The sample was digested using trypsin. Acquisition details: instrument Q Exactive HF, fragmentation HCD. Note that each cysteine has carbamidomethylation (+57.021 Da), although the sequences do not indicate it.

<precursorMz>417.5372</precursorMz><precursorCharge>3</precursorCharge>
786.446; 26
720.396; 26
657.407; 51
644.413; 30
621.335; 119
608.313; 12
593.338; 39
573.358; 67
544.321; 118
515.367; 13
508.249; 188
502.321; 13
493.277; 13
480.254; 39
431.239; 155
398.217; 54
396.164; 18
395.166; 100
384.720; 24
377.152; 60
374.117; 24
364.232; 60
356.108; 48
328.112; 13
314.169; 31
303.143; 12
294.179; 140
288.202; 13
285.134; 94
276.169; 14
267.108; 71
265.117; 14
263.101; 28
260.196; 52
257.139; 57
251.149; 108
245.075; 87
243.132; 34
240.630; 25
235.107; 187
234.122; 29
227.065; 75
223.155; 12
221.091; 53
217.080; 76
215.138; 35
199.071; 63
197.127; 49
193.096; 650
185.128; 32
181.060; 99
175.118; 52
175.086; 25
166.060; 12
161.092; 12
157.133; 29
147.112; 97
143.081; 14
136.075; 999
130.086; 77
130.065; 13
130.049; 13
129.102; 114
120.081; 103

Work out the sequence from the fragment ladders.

With a charge of 3+, the precursor at m/z 417.5372 amounts to 1249.590 Da as a neutral molecule.

y ladder, read from the C-terminal end, beginning with water plus a proton (19.018):
y1 147.112: +128.094 = K
y2 294.179: +147.067 = F
y3 431.239: +137.060 = H
y4 544.321: +113.082 = L/I
y5 657.407: +113.086 = L/I
y6 786.446: +129.039 = E
What remains between the final y ion and the whole peptide (MH+)? 464.15 = a stretch that the mass alone does not identify

Reading, N- to C-terminus: [gap 464.15]ELLHFK (unresolved stretches are given as masses). Any L could be I.

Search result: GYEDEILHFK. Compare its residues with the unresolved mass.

- GYED: calculated 464.154, observed 464.15
Peptide mass: 1249.598 Da (calculated).

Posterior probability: 0.99
Fragment ions: 120.081 (Imm-F), 129.102 (y1-H2O), 130.086 (y1-NH3), 136.075 (Imm-Y), 147.112 (y1), 193.096 (a2), 215.138 (internal EI-CO), 217.080 (internal ED-CO), 221.091 (b2), 223.155 (internal LH-CO), 227.065 (internal ED-H2O), 243.132 (internal EI), 245.075 (internal ED), 251.149 (internal LH), 257.139 (internal HF-CO), 276.169 (y2-H2O), 285.134 (internal HF), 294.179 (y2), 356.108 (internal EDE-H2O), 364.232 (internal ILH), 374.117 (internal EDE), 384.720 (y6-H2O^2), 398.217 (internal LHF), 431.239 (y3), 493.277 (internal EILH), 544.321 (y4), 657.407 (y5), 786.446 (y6)